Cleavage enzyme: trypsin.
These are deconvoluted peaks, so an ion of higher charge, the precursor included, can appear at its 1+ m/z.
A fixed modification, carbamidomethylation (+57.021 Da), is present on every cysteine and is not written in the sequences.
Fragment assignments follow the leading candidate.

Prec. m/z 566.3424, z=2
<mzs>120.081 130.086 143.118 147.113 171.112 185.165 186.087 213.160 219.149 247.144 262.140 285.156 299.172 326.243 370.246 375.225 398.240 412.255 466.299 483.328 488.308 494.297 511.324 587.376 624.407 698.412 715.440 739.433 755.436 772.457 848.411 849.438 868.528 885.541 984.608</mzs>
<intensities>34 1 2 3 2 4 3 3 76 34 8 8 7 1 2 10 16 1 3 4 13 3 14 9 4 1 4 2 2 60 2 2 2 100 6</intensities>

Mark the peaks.
  147.113 y1 +K
  262.140 y2 +D
  375.225 y3 +I
  488.308 y4 +L
  587.376 y5 +V
  715.440 y6 +Q
  772.457 y7 +G
  885.541 y8 +I
  984.608 y9 +V
  247.144 b2 +FV
  130.086 y1-NH3
  698.412 y6-NH3
  755.436 y7-NH3
  219.149 a2
  143.118 int(IG-CO)
  171.112 int(IG)
  185.165 int(VI-CO)
  186.087 int(GQ)
  213.160 int(VI)
  285.156 int(GQV)
  299.172 int(IGQ)
  326.243 int(VLI)
  398.240 int(VIGQ)
  120.081 Imm-F

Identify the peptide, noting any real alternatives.
FVIGQVLIDK
Assignment confidence: confident
Also possible: none in contention

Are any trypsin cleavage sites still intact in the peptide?
Missed cleavages: none.

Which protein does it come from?
tRNA (guanine(37)-N1)-methyltransferase (LOC113507110, A0A7E5X005, Trichoplusia ni), residues 171 to 180 (shared; other genes: 1).

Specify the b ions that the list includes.
b2.